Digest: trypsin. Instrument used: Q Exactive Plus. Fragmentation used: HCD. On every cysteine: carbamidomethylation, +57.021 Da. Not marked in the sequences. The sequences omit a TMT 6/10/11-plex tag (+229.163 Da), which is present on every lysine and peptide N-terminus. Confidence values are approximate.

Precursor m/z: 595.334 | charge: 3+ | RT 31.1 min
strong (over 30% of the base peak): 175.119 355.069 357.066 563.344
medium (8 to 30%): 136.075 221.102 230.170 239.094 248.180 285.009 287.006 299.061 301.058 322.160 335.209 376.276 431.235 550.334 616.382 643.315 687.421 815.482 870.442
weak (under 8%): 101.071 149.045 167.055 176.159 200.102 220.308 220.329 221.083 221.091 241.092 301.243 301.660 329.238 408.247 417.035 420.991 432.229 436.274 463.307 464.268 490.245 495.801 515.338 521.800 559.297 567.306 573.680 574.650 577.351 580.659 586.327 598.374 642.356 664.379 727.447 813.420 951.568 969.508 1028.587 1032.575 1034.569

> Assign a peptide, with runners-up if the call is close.
* LTATAQVGGLPDGQAR | 0.99

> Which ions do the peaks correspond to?
175.119 [y1], 431.235 [y4], 643.315 [y6], 322.160 [y6++], 813.420 [y8], 870.442 [y9], 969.508 [y10], 515.338 [b3], 616.382 [b4], 687.421 [b5], 815.482 [b6], 1028.587 [b9], 598.374 [b4-H2O], 101.071 [imm(Q)], 230.170 [cleaved tag]

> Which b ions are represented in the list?
b3, b4, b5, b6 and b9.

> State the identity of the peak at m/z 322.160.
m/z: 322.160 | Ion: y6++ | Description: the last 6 residues (PDGQAR), charge 2+

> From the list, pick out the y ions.
y1, y4, y6, y8, y9 and y10.

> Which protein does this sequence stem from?
Translocation and assembly module TamB C-terminal domain-containing protein (E8L03_14915, A0ABX6NHN5), residues 1051 to 1066 (other genes whose proteins hold it: 1).